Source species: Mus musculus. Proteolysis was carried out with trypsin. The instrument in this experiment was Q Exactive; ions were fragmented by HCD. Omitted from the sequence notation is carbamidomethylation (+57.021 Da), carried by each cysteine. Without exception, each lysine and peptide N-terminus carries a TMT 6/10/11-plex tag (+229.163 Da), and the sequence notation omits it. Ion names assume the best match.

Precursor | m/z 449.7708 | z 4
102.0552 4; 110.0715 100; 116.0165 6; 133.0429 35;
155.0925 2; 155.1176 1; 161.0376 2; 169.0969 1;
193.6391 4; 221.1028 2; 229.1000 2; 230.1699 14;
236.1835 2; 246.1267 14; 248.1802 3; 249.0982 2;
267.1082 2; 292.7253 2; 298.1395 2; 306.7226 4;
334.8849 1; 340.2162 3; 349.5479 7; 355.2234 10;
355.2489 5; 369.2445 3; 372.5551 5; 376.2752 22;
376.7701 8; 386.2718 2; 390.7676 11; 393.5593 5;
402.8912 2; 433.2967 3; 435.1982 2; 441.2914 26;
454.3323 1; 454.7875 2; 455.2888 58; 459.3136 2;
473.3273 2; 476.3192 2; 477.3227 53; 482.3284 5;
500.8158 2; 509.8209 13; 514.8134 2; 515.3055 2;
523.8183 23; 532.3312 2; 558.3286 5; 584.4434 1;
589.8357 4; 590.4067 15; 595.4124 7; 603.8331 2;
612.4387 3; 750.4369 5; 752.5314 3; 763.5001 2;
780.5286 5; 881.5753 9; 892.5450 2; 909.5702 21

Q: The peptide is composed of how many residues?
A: A total of 11 residues.

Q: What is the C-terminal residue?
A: Lysine, i.e. K.

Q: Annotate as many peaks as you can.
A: 110.07 is imm. H, 455.29 is b6^2, 477.32 is y2, 133.04 is imm. C(cam), 523.82 is b7^2, 376.28 is y1, 909.57 is b6, 590.41 is y3, 230.17 is tag ion, 390.77 is b5^2, 881.58 is a6, 349.55 is b7^3, 595.41 is b3-NH3, 750.44 is y4, 355.25 is b4^2, 482.33 is b2-NH3, 780.53 is b5, 102.06 is imm. E, 306.72 is b3^2, 193.64 is b1^2, 612.44 is b3, 752.53 is a5, 459.31 is y2-H2O, 267.11 is int. EH, 892.55 is b6-NH3, 603.83 is b8^2, 298.14 is int. PAE, 514.81 is b7-H2O^2, 249.10 is int. EH-H2O, 386.27 is b1, 435.20 is int. PAEH, 763.50 is b5-NH3, 402.89 is b8^3, 515.31 is b7-NH3^2, 169.10 is int. PA, 584.44 is a3

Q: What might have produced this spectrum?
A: RLLPAEHCITK
Reliability: 0.99

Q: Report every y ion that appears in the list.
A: y1, y2, y3 and y4.

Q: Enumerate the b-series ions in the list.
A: b1, b3, b4, b5, b6, b7 and b8.

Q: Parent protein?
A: Zinc finger MIZ domain-containing protein 1 (Zmiz1, Q6P1E1), residues 705 to 715; number of other genes with the same peptide: 1.